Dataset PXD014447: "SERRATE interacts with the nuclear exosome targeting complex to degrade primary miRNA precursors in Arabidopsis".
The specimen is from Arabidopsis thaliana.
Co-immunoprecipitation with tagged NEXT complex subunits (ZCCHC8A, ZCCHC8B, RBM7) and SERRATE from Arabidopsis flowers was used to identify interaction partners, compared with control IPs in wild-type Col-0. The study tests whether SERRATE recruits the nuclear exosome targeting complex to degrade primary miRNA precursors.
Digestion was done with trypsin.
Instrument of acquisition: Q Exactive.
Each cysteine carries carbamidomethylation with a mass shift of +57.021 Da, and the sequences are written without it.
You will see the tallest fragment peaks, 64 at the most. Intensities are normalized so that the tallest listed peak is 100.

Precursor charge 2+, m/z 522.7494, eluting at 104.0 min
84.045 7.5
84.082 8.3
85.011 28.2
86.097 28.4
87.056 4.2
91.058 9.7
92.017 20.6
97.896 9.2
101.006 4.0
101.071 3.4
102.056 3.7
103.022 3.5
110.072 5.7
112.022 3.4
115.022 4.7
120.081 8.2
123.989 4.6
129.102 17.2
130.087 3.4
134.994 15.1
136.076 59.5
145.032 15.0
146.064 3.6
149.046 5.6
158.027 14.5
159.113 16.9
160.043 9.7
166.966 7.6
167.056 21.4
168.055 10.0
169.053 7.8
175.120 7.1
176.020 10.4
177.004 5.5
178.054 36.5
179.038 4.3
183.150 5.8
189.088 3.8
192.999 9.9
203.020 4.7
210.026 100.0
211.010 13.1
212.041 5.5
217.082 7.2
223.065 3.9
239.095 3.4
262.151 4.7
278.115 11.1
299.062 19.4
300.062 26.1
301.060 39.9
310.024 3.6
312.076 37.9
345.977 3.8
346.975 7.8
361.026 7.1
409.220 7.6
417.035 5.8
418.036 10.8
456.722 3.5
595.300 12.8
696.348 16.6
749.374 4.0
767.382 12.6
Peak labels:
87.056  a2
120.081  immonium F
136.076  immonium Y
175.120  y1
262.151  y2
278.115  b3
409.220  y3
456.722  y7-H2O^2
595.300  y4
696.348  y5
749.374  y6-H2O
767.382  y6
Sequences that fit:
- GGYATWFSR (99%)
Formula: C49H65N13O13
Calculated monoisotopic mass: 1043.4825 Da
Error: +1.7 ppm
Explained intensity: 18%
Observed mass: 1043.484 Da
Order not shown by the fragments: G1-Y3